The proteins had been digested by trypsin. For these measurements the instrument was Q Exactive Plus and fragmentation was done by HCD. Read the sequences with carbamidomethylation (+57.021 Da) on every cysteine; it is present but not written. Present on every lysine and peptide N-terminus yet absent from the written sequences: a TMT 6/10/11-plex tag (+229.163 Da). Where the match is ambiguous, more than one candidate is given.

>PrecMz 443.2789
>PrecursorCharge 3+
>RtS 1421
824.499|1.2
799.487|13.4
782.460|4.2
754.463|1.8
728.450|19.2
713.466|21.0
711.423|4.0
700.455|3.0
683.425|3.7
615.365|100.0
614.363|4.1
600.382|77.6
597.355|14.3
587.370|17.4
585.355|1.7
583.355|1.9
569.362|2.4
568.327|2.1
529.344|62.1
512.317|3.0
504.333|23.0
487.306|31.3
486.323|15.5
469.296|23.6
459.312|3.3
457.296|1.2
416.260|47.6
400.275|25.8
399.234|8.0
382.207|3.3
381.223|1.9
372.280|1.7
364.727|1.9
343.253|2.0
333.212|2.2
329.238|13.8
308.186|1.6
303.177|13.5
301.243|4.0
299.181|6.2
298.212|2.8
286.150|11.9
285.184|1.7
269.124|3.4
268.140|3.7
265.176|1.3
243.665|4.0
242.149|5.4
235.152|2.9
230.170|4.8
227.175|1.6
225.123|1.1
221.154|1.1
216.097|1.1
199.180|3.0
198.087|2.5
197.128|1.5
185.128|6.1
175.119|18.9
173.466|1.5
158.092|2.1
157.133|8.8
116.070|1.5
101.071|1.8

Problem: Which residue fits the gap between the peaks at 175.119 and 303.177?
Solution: Difference 128.058, in line with glutamine (Q) (residue mass 128.059).

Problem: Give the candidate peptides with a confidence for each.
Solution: VASQLAILQR
Confidence: high
Could also be: none close

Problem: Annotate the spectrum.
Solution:
101.071 → immonium Q
157.133 → int LA-CO
158.092 → y1-NH3
175.119 → y1
185.128 → int LA
198.087 → int SQ-H2O
199.180 → int IL-CO
216.097 → int SQ
227.175 → int IL
230.170 → intact tag
242.149 → int QL
265.176 → y4++
286.150 → y2-NH3
298.212 → int LAI
301.243 → a1
303.177 → y2
329.238 → b1
372.280 → a2
399.234 → y3-NH3
400.275 → b2
416.260 → y3
459.312 → a3
469.296 → b3-H2O
487.306 → b3
512.317 → y4-NH3
529.344 → y4
583.355 → y5-NH3
587.370 → a4
597.355 → b4-H2O
600.382 → y5
615.365 → b4
700.455 → a5
711.423 → b5-NH3
713.466 → y6
728.450 → b5
782.460 → b6-NH3
799.487 → b6
824.499 → y7-NH3

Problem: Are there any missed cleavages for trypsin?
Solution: Zero.